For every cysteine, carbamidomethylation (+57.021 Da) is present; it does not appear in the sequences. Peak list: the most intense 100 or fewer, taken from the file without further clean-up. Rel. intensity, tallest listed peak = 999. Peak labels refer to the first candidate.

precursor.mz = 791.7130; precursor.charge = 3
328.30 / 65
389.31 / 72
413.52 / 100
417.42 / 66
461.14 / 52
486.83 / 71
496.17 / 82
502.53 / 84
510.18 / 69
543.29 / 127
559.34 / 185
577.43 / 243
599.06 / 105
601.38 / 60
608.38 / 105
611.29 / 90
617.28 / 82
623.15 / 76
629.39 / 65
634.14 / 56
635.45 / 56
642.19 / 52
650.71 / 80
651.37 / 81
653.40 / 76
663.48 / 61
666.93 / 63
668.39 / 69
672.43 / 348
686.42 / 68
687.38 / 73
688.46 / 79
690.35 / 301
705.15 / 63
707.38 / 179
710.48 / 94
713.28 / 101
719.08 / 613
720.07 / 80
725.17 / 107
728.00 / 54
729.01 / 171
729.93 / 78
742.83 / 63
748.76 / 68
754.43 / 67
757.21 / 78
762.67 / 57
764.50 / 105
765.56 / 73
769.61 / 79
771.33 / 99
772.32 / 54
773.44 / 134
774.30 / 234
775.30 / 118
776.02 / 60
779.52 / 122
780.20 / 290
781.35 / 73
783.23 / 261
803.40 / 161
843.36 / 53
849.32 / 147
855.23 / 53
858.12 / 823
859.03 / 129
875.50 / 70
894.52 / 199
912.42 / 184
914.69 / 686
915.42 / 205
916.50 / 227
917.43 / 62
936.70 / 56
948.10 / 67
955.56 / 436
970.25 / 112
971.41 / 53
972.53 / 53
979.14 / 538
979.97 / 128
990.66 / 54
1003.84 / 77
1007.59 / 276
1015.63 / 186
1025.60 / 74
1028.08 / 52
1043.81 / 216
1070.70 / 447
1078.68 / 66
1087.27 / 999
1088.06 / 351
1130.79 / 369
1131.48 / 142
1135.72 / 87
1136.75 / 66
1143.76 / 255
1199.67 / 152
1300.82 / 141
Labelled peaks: 543.29 is y11 2+ | 617.28 is y7 | 672.43 is y13 2+ | 688.46 is y8 | 725.17 is y20 3+ | 729.01 is y14 2+ | 843.36 is b14 2+ | 858.12 is y16 2+ | 914.69 is y17 2+ | 972.53 is y10 | 979.14 is y18 2+ | 1007.59 is b18 2+ | 1043.81 is y19 2+ | 1087.27 is y20 2+ | 1130.79 is y21 2+
Putative peptide: LSSEEIEEIEELFHADAAAGGR
Confidence: 99%
Modified residues: none
Monoisotopic mass: 2372.1132 Da
Error: +1.7 ppm
Share of listed intensity explained: 32%
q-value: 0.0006
Measured neutral mass: 2372.117 Da
Order not shown by the fragments: F13-H14, D16-A18, A19-R22

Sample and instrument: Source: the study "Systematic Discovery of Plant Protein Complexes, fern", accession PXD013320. Derived from Ceratopteris richardii. Sample conditions: run type: fraction series; material: frond extract; extract: native extract, size exclusion chromatography. The protease here was trypsin. Measurements were performed with Orbitrap Fusion as the instrument. Expect fragment mass errors of up to 0.5 m/z.